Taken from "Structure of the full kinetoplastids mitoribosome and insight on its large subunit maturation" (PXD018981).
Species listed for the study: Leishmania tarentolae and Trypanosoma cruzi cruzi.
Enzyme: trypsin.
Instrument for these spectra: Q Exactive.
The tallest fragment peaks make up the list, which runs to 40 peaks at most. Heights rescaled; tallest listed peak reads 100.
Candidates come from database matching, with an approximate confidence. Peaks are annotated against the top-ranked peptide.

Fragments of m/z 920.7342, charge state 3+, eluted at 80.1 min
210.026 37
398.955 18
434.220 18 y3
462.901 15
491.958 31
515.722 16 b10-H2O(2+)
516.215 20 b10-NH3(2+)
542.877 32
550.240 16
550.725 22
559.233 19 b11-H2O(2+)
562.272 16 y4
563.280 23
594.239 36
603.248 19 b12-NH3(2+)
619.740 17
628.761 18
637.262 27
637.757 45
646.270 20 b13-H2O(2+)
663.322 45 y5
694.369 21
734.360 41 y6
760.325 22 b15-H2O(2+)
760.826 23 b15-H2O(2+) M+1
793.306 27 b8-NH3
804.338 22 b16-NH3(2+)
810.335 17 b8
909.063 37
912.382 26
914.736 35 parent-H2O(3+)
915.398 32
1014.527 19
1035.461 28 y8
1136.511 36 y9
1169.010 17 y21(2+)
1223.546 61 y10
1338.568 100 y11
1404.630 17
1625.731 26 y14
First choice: QASHAEGEHTSSSLN[Deamidated]STDWATQMQR
Probability: 90%
Other contenders: none
Mass error: -1.2 ppm | Explained intensity: 56% | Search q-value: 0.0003 | Precursor neutral mass: 2759.181 Da